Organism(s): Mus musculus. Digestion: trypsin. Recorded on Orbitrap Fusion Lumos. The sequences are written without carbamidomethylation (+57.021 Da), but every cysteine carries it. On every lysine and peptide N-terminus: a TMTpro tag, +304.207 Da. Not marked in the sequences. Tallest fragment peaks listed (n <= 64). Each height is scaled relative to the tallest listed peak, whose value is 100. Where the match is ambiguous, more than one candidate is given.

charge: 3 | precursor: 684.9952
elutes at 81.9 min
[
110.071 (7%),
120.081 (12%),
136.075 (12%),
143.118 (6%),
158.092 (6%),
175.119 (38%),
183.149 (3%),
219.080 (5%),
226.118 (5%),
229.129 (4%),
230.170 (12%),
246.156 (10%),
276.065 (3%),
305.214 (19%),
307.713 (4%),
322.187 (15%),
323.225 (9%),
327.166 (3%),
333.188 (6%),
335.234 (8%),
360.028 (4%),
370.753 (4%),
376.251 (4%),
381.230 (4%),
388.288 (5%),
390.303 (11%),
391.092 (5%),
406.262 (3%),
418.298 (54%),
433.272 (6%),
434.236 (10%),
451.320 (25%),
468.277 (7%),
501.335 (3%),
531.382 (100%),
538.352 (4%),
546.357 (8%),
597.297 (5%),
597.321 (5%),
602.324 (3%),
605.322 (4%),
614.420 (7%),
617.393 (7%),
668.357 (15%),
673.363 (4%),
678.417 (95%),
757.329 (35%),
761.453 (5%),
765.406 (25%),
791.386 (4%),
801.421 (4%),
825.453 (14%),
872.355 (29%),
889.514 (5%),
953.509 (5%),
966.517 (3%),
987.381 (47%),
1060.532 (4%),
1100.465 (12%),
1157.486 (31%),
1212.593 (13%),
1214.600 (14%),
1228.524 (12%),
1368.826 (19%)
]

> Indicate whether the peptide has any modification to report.
Yes. To be listed: oxidation on M3 and oxidation on M4.

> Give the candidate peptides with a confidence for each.
LLM[Oxidation]M[Oxidation]AGIDDCYTSAR (99%)

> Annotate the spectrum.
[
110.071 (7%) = unassigned,
120.081 (12%) = unassigned,
136.075 (12%) = imm. Y,
143.118 (6%) = unassigned,
158.092 (6%) = y1-NH3,
175.119 (38%) = y1,
183.149 (3%) = unassigned,
219.080 (5%) = internal-M[Oxidation]A,
226.118 (5%) = unassigned,
229.129 (4%) = y2-NH3,
230.170 (12%) = unassigned,
246.156 (10%) = y2,
276.065 (3%) = internal-DC,
305.214 (19%) = intact tag,
307.713 (4%) = unassigned,
322.187 (15%) = unassigned,
323.225 (9%) = unassigned,
327.166 (3%) = unassigned,
333.188 (6%) = y3,
335.234 (8%) = unassigned,
360.028 (4%) = unassigned,
370.753 (4%) = unassigned,
376.251 (4%) = unassigned,
381.230 (4%) = unassigned,
388.288 (5%) = unassigned,
390.303 (11%) = a1,
391.092 (5%) = internal-DDC,
406.262 (3%) = unassigned,
418.298 (54%) = b1,
433.272 (6%) = unassigned,
434.236 (10%) = y4,
451.320 (25%) = unassigned,
468.277 (7%) = unassigned,
501.335 (3%) = unassigned,
531.382 (100%) = b2,
538.352 (4%) = unassigned,
546.357 (8%) = unassigned,
597.297 (5%) = y5,
597.321 (5%) = unassigned,
602.324 (3%) = unassigned,
605.322 (4%) = unassigned,
614.420 (7%) = b3-CH4SO,
617.393 (7%) = unassigned,
668.357 (15%) = unassigned,
673.363 (4%) = unassigned,
678.417 (95%) = b3,
757.329 (35%) = y6,
761.453 (5%) = b4-CH4SO,
765.406 (25%) = unassigned,
791.386 (4%) = unassigned,
801.421 (4%) = unassigned,
825.453 (14%) = b4,
872.355 (29%) = y7,
889.514 (5%) = b6-CH4SO,
953.509 (5%) = b6,
966.517 (3%) = unassigned,
987.381 (47%) = y8,
1060.532 (4%) = unassigned,
1100.465 (12%) = y9,
1157.486 (31%) = y10,
1212.593 (13%) = unassigned,
1214.600 (14%) = unassigned,
1228.524 (12%) = y11,
1368.826 (19%) = unassigned
]

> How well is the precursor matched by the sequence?
Calculation gives m/z 684.9956, hence an error of -0.6 ppm.

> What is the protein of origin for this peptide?
Small ribosomal subunit protein uS5 (Rps2, P25444), residues 213 to 227; it is shared, with other genes numbering 1.